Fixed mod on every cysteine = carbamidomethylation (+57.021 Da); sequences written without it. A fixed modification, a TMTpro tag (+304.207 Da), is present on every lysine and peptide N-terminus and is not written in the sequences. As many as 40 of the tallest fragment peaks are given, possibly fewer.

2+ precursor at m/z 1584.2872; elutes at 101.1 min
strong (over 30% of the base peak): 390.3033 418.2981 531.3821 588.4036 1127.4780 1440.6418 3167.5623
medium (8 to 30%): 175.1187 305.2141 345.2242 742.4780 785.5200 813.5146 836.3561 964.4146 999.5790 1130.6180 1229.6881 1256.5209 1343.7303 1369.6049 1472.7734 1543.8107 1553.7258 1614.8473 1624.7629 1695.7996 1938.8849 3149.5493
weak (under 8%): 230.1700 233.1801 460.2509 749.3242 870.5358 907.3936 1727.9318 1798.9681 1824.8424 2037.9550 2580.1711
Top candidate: ILGPGAGEMVNEAALALEYGASCEDVAR (confidence 99%)
Formula: C129[13C]7H220N34[15N]2O46S2 | Precursor mass error: -0.0 ppm | Intensity explained: 96% | Backbone bonds with an ion: 24 of 27 | Protein: Dihydrolipoyl dehydrogenase, mitochondrial (Dld, Q6P6R2) | Location: 455-482 | Organism: Rattus norvegicus | Measured neutral mass: 3166.560 Da | Termini: one end was not made by the enzyme | Order not fixed by the main ion series: P4-G5, C23-E24, V26-A27
Peak assignments: 175.1187: y1; 345.2242: y3; 460.2509: y4; 749.3242: y6; 836.3561: y7; 907.3936: y8; 964.4146: y9; 1127.4780: y10; 1256.5209: y11; 1369.6049: y12; 1440.6418: y13; 1553.7258: y14; 1624.7629: y15; 1695.7996: y16; 1824.8424: y17; 1938.8849: y18; 2037.9550: y19; 2580.1711: y25; 418.2981: b1; 531.3821: b2; 588.4036: b3; 742.4780: b5; 813.5146: b6; 870.5358: b7; 999.5790: b8; 1130.6180: b9; 1229.6881: b10; 1343.7303: b11; 1472.7734: b12; 1543.8107: b13; 1614.8473: b14; 1727.9318: b15; 1798.9681: b16; 390.3033: a1; 785.5200: a6; 3167.5623: precursor; 305.2141: intact tag

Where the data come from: Organism(s): Rattus norvegicus. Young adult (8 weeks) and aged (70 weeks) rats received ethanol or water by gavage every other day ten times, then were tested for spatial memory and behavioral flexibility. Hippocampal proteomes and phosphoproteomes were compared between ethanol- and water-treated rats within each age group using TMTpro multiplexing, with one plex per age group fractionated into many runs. Experimental condition: material: hippocampus; time: aged (70 weeks old at start); tmt mix: ethanol gavage and water gavage rats; fraction: 22. Proteolysis was carried out with trypsin. Measured on Q Exactive HF.